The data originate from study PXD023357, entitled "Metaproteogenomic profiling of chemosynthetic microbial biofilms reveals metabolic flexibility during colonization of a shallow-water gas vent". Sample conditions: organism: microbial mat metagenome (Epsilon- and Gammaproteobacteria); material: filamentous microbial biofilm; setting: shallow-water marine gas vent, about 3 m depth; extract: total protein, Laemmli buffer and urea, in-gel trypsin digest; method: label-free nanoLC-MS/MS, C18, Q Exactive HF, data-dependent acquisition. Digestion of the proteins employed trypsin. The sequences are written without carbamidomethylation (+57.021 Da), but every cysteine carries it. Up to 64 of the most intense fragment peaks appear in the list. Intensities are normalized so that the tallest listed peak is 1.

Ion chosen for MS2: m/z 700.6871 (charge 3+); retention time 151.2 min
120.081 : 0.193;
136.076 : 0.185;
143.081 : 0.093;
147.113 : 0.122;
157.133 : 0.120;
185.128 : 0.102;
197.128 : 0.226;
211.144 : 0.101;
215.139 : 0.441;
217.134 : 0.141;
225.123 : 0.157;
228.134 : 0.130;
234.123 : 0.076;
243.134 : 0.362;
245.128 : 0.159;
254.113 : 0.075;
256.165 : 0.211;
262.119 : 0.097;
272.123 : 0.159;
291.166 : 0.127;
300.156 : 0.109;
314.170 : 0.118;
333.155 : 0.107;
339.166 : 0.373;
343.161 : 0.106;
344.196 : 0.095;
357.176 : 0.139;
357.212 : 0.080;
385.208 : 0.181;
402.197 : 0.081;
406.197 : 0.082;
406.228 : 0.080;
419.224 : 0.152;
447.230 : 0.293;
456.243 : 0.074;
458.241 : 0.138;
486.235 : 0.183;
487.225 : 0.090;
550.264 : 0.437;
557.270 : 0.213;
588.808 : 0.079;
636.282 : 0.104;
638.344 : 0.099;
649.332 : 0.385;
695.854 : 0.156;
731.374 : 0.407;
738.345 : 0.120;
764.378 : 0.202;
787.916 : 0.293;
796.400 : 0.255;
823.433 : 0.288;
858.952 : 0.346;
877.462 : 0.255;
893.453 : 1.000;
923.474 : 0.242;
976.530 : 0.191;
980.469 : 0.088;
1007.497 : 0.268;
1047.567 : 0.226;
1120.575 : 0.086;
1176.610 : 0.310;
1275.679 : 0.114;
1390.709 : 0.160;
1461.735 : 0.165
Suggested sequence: ELNFAYLEINPFVMQGSK - 99%
Mods: none
Bonds covered: 12 of 17
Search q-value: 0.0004
Residues the ladder does not order: E1-L2, F4-Y6, L7-E8, G16-S17
Peak assignments: 147.11 y1, 291.17 y3, 419.22 y4, 550.26 y5, 649.33 y6, 796.40 y7, 893.45 y8, 447.23 y8++, 1007.50 y9, 1120.58 y10, 243.13 b2, 357.18 b3, 738.35 b6, 980.47 b8, 402.20 y4-NH3, 225.12 b2-H2O, 339.17 b3-H2O, 486.24 b4-H2O, 557.27 b5-H2O, 215.14 a2, 217.13 internal PF-CO, 228.13 internal LN, 234.12 internal NF-CO, 245.13 internal PF, 262.12 internal NF, 333.16 internal NFA, 344.20 internal PFV, 406.20 internal YLE, 458.24 internal NPFV, 120.08 imm F, 136.08 imm Y